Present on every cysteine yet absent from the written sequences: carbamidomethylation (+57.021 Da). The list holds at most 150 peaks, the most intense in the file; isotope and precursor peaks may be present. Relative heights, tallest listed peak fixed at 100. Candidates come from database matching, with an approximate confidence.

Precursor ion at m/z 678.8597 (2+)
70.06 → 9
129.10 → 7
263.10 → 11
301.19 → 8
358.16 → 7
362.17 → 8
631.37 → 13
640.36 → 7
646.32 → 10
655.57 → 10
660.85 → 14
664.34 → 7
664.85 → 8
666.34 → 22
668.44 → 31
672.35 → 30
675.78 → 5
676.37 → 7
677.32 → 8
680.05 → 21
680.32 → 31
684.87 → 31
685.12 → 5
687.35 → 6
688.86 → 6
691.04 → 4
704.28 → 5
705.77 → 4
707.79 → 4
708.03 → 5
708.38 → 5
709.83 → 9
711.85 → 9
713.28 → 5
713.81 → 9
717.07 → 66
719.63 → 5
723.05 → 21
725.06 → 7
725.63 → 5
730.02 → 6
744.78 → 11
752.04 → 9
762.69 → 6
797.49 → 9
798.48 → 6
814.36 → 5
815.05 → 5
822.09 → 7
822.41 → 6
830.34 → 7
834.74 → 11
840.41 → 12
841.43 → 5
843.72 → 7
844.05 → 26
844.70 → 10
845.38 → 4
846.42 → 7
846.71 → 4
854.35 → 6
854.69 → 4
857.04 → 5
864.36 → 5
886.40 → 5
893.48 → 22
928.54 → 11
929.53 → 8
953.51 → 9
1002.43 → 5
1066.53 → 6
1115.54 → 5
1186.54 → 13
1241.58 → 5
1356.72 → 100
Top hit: IDEAMEPLLGLR [good]
Modifications: none | Molecular formula: C59H101N15O19S | Mass error: -5.2 ppm | Share of listed intensity explained: 19% | From protein: 2,3-bisphosphoglycerate-independent phosphoglycerate mutase (apgM, A0A1N5SYD1) | Position in protein: 325-336 | Species: Cuniculiplasma divulgatum
Annotation:
y6 668.44
y7 797.49
y8 928.54
b3 358.16
precursor 1356.72
y7 M+1 798.48

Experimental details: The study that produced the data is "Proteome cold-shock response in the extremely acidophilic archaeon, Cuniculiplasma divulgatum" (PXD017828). The sample is from Cuniculiplasma divulgatum. The sample: strain: S5 (JCM 30642T); material: cells; medium: modified DSMZ medium 88. The protease here was trypsin.